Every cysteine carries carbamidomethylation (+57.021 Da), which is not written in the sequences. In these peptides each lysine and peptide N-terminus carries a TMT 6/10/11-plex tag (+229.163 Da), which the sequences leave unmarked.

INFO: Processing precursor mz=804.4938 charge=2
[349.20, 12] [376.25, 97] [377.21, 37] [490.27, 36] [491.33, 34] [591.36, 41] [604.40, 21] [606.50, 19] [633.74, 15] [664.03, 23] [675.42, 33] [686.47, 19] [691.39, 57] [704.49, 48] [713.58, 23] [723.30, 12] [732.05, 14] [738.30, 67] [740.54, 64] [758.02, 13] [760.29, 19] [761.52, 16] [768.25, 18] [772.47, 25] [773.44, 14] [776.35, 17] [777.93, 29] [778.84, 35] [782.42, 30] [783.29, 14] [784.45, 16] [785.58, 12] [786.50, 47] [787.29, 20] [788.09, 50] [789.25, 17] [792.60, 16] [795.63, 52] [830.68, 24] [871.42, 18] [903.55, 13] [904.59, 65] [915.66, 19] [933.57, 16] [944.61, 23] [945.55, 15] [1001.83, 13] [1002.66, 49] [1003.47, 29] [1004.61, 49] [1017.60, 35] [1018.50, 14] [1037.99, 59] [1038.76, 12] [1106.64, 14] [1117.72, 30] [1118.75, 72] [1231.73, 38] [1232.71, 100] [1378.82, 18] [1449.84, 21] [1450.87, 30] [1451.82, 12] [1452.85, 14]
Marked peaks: 376.25 -> y1 +K; 491.33 -> y2 +D; 604.40 -> y3 +I; 675.42 -> y4 +A; 904.59 -> y6 +TQ; 1017.60 -> y7 +L; 1118.75 -> y8 +T; 1231.73 -> y9 +L; 490.27 -> b2 +FL; 591.36 -> b3 +T; 704.49 -> b4 +L; 933.57 -> b6 +TQ; 1004.61 -> b7 +A; 1117.72 -> b8 +I; 1232.71 -> b9 +D; 686.47 -> b4-18; 349.20 -> a1; 795.63 -> precursor-18(2+); 1018.50 -> y7 isotope
Ranked matches:
  FLTLTQAIDK	99%
Mods: only the fixed ones
Calculated mass: 1606.9700 Da
Mass error: +1.9 ppm
Bond coverage: 8 of 9
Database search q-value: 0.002
Protein's organism: Homo sapiens
Neutral mass: 1606.973 Da

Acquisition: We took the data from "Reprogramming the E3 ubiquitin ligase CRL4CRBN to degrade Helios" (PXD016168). Taxon: Homo sapiens. Sample conditions: run type: fraction series; strain: Jurkat; material: cells; health: T-cell acute lymphoblastic leukemia cell line; time: 4 hours; tmt channels: vehicle (DMSO) x3, ALV1 1 µM, ALV2 1 µM; fraction: 7. The protease here was trypsin. Fragmentation was carried out by CID, with Orbitrap Fusion Lumos as the instrument. The fragment scans are low resolution (about ±0.5 m/z).